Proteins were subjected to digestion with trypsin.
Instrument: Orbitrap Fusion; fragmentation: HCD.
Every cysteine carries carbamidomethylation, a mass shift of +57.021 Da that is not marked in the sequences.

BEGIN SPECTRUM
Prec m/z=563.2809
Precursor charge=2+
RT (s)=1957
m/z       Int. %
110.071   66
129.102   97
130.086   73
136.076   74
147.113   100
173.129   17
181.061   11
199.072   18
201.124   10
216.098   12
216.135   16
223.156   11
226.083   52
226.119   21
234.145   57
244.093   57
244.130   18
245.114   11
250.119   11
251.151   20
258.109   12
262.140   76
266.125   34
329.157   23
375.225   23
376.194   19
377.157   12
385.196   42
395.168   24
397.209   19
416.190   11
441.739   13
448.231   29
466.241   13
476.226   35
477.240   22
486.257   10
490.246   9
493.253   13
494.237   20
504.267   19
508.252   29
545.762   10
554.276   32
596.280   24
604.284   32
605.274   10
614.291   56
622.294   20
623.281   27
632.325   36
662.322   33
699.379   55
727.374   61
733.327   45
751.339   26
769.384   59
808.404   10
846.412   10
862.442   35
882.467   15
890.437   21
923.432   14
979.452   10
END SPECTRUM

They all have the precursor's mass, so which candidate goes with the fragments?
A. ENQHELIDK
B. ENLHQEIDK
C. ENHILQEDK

Answer: B
b and y ions matched to peaks: 8 for A, 14 for B and 8 for C.

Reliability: 99%
Peak labels:
immonium H: 110.07
y1-H2O: 129.10
y1-NH3: 130.09
y1: 147.11
a2: 216.10
internal-LH-CO: 223.16
b2-H2O: 226.08
b2: 244.09
y2-H2O: 244.13
y2-NH3: 245.11
internal-LH: 251.15
internal-QE: 258.11
y2: 262.14
internal-HQ: 266.13
y3: 375.23
y6-H2O++: 376.19
internal-HQE-H2O: 377.16
y6++: 385.20
internal-HQE: 395.17
y7++: 441.74
a4: 466.24
b4-H2O: 476.23
y4-H2O: 486.26
y8-NH3++: 490.25
internal-NLHQ: 493.25
b4: 494.24
y4: 504.27
internal-LHQE: 508.25
p-H2O++: 554.28
b5-H2O: 604.28
b5-NH3: 605.27
b5: 622.29
y5: 632.33
b6-H2O: 733.33
b6: 751.34
y6: 769.38
b7-H2O: 846.41
y7: 882.47
b8: 979.45